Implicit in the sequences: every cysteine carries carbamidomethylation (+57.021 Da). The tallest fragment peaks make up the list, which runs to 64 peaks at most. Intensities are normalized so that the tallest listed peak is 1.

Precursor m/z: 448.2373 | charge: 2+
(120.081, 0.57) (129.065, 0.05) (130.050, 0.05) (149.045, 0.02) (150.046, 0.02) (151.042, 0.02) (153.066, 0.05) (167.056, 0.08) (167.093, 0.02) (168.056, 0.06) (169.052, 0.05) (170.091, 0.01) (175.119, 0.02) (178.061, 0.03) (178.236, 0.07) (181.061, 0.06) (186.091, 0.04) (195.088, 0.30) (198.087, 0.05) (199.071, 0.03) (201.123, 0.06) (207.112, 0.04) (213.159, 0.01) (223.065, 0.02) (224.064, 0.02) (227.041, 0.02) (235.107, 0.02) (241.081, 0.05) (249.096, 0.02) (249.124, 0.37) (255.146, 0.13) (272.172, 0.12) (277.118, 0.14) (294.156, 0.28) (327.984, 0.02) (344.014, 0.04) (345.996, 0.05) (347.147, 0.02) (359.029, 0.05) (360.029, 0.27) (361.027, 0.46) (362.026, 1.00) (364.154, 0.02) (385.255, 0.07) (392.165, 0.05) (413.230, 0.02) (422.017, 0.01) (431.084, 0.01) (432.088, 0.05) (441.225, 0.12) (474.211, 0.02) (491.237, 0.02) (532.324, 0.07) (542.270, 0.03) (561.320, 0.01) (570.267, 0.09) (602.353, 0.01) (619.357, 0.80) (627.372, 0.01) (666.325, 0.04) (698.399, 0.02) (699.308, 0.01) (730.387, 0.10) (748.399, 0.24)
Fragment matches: 120.08: imm. F, 175.12: y1, 249.12: a2, 255.15: y2-NH3, 272.17: y2, 277.12: b2, 364.15: b3, 385.26: y3, 532.32: y4, 619.36: y5, 730.39: y6-H2O, 748.40: y6
Plausible peptides: {"FESFLPR": "very high, 99%"}
PTMs: none
Molecular formula: C43H62N10O11
Theoretical neutral mass: 894.4600 Da
Mass error: +0.1 ppm
Matched intensity: 40%
Backbone bonds with an ion: 6 of 6
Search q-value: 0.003
Neutral mass: 894.460 Da

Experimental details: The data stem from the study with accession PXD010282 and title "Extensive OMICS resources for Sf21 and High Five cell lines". Species in the dataset: Spodoptera frugiperda and Trichoplusia ni. Cleavage enzyme: trypsin. Note that fragments of known charge are reported as if singly charged.